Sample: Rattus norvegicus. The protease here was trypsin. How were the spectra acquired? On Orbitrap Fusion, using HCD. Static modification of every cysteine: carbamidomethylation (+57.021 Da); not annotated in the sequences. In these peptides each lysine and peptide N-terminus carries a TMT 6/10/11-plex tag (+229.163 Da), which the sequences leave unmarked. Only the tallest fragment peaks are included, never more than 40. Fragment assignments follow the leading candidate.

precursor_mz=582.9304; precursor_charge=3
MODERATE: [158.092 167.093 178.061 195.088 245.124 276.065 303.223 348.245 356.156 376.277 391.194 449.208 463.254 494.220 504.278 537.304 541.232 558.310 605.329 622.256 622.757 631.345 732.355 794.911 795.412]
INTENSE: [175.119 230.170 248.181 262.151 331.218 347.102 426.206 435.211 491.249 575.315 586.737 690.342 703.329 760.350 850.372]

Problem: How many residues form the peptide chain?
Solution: 13 residues in total.

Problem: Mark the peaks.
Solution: 175.12 y1 +R; 262.15 y2 +S; 391.19 y3 +E; 504.28 y4 +L; 575.32 y5 +A; 690.34 y6 +D; 850.37 y7 +C; 494.22 y8^2 +H; 331.22 b1 +T; 491.25 b2 +C; 703.33 b4 +PD; 760.35 b5 +G; 449.21 b6^2 +H; 586.74 b8^2 +CD; 622.26 b9^2 +A; 158.09 y1-NH3; 245.12 y2-NH3; 303.22 a1; 463.25 a2; 732.36 a5; 167.09 internal GH-CO; 195.09 internal GH; 276.07 internal CD; 347.10 internal CDA; 230.17 intact tag; 622.76 b9^2+i

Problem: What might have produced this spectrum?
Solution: TCPDGHCDALESR
Est. probability: 99%